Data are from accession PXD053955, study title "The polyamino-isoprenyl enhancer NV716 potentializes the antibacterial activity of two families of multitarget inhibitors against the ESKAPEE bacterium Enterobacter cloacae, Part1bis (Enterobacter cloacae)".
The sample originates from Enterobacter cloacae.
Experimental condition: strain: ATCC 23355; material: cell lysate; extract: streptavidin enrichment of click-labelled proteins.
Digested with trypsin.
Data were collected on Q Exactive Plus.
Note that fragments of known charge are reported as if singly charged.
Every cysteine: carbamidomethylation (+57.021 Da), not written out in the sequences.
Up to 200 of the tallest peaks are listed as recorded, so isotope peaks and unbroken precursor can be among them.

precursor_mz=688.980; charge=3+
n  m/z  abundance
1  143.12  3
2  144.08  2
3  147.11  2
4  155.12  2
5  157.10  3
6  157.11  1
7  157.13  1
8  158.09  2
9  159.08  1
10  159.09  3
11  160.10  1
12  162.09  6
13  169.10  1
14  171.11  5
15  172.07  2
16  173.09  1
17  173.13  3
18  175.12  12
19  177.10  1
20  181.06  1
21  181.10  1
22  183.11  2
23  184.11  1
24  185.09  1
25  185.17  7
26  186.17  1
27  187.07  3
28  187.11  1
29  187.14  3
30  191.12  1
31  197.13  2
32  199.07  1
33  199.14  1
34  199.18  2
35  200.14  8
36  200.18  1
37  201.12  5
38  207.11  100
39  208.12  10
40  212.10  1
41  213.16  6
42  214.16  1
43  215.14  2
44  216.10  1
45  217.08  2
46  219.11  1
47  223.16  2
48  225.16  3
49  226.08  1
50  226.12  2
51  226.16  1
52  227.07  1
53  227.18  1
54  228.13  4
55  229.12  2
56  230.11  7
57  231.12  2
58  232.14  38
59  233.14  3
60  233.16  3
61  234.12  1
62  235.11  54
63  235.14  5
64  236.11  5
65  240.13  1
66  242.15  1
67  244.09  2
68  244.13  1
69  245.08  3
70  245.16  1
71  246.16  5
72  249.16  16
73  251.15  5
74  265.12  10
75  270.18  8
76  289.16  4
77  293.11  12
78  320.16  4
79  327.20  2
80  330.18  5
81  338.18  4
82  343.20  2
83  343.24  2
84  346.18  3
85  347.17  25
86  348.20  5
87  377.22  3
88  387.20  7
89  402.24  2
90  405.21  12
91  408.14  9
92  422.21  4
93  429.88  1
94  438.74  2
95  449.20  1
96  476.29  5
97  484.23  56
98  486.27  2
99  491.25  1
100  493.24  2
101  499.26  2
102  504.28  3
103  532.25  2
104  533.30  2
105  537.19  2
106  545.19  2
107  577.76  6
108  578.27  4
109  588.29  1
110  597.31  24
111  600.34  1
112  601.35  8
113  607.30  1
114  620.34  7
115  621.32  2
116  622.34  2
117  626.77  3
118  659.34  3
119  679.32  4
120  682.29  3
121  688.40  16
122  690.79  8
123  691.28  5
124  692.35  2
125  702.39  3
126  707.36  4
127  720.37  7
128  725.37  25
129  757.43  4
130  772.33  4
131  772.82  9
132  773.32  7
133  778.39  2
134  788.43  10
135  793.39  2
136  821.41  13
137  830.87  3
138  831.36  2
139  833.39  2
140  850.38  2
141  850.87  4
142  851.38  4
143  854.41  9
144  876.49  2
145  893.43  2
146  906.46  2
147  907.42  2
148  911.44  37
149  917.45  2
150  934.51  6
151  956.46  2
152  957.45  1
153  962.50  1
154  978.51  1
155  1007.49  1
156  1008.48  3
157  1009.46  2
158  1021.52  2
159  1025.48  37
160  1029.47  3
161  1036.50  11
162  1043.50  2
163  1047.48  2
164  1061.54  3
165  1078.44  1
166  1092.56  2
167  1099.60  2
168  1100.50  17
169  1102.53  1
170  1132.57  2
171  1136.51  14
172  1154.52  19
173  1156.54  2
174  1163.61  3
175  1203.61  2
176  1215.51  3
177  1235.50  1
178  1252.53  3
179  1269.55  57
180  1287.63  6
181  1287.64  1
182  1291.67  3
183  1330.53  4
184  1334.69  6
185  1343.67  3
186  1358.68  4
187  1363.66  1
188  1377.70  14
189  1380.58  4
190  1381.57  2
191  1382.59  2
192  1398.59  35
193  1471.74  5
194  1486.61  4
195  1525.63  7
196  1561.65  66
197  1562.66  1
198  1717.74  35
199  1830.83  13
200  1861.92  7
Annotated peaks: 175.12 is y1 +R; 232.14 is y2 +G; 347.17 is y3 +D; 484.23 is y4 +H; 597.31 is y5 +I; 725.37 is y6 +Q; 854.41 is y7 +E; 911.44 is y8 +G; 1025.48 is y9 +N; 577.76 is y10^2+ +E; 1269.55 is y11 +D; 1398.59 is y12 +E; 1561.65 is y13 +Y; 830.87 is y14^2+ +V; 1717.74 is y15 +G; 1830.83 is y16 +L; 235.11 is b2 +SF; 405.21 is b4 +LG; 504.28 is b5 +V; 157.11 is y1-H2O; 158.09 is y1-NH3; 707.36 is y6-H2O; 893.43 is y8-H2O; 1252.53 is y11-NH3; 626.77 is y11-NH3^2+; 1380.58 is y12-H2O; 1381.57 is y12-NH3; 690.79 is y12-H2O^2+; 691.28 is y12-NH3^2+; 772.33 is y13-H2O^2+; 772.82 is y13-NH3^2+; 330.18 is b3-H2O; 387.20 is b4-H2O; 486.27 is b5-H2O; 207.11 is a2; 377.22 is a4; 476.29 is a5; 143.12 is int LG-CO; 157.10 is int GV; 159.08 is int GE-CO; 171.11 is int LG; 172.07 is int NG; 187.07 is int GE; 214.16 is int QI-CO; 216.10 is int EN-CO; 217.08 is int ED-CO; 223.16 is int IH-CO; 226.08 is int EN-H2O; 227.07 is int ED-H2O; 242.15 is int QI; 244.09 is int EN; 245.08 is int ED; 251.15 is int IH; 265.12 is int YE-CO; 270.18 is int LGV; 293.11 is int YE; 320.16 is int GVY; 408.14 is int YED; 449.20 is int GVYE; 537.19 is int YEDE; 208.12 is a2 M+1; 233.14 is y2 M+1; 236.11 is b2 M+1; 1562.66 is y13 M+1
Candidate sequences:
* SFLGVYEDENGEQIHDGR, 99%
PTMs: none | Monoisotopic mass: 2063.9185 Da | Explained intensity: 64% | Cleavages seen: 16 of 17